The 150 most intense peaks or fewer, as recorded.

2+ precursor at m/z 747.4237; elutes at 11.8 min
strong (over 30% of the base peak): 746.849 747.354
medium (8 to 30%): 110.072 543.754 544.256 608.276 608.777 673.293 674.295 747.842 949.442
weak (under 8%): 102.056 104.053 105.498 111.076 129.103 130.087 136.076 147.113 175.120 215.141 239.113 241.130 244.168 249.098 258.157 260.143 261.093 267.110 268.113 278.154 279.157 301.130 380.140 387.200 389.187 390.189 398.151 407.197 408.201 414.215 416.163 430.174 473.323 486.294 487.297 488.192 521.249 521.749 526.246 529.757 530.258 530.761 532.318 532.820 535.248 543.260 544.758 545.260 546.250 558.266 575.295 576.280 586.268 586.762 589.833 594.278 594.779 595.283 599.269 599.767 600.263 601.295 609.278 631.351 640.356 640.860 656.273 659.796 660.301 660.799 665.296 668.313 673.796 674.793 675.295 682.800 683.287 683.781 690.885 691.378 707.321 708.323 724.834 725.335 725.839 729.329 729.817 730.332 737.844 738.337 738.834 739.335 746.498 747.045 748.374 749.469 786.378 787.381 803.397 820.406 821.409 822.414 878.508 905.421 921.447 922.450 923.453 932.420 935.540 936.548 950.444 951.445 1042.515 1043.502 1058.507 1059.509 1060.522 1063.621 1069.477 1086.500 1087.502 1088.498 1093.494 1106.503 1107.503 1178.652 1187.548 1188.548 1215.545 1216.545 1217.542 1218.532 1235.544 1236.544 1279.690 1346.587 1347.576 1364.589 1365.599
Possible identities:
1. LTTDKGEYIAVRK [90%]
Modifications: none | Chemical formula: C66H112N18O21 | Calculated mass: 1492.8249 Da | Bonds covered: 9 of 12 | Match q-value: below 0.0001 | From protein: Glycine--tRNA ligase beta subunit (glyS, Q72AU3) | Observed mass: 1492.833 Da | Order taken from the database: Y8-I9, A10-R12
Peak identities:
* 102.06 = imm. E
* 129.10 = y1-H2O
* 130.09 = y1-NH3
* 136.08 = imm. Y
* 147.11 = y1
* 215.14 = b2
* 473.32 = y4
* 532.32 = y9++
* 532.82 = y9++ isotope
* 589.83 = y10++
* 631.35 = y11-H2O++
* 640.36 = y11++
* 640.86 = y11++ isotope
* 690.89 = y12++
* 749.47 = y6
* 878.51 = y7
* 935.54 = y8
* 936.55 = y8 isotope
* 1063.62 = y9
* 1178.65 = y10
* 1279.69 = y11
Likely interfering peptide: TREGNDLYHEMK (2+), giving b2 258.16, y2 278.15, b3 387.20, y3 407.20, y4 544.26, b5 558.27, b6 673.29, y5 707.32, b7 786.38, y6 820.41, b8 949.44, b9 1086.50, y9 1106.50, b10 1215.55, y10 1235.54, b11 1346.59

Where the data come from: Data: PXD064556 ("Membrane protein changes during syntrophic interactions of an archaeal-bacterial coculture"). The study covers Nitratidesulfovibrio vulgaris str. Hildenborough and Methanococcus maripaludis S2. Experimental condition: material: whole cells; medium: CCMA medium, anaerobic, 37 °C; time: stationary phase. Proteolytic enzyme: trypsin. For these measurements the instrument was Orbitrap Exploris 480 and fragmentation was done by HCD.